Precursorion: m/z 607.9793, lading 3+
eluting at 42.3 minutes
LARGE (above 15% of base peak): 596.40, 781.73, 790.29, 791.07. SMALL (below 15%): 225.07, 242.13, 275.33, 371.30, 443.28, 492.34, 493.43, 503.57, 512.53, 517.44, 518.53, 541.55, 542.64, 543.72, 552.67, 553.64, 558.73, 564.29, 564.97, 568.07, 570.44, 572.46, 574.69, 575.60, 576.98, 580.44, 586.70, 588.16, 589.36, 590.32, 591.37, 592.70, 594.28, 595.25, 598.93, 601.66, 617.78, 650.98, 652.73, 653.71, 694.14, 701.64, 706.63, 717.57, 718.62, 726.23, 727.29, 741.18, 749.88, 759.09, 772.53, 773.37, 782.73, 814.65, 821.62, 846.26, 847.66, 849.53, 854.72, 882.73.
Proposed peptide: no peptide assigned

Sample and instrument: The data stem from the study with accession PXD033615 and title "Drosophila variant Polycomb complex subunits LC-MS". Taxon: Drosophila melanogaster. Conditions of this sample: material: embryo nuclear extract; time: 12 to 24 h embryos; treatment: bait Jarid2; genotype: BioTAP-tagged transgenic line; method: BioTAP-XL affinity purification. Proteins were digested with trypsin. MS/MS fragmentation: CID. MS2 resolution: low (0.5 m/z tolerance).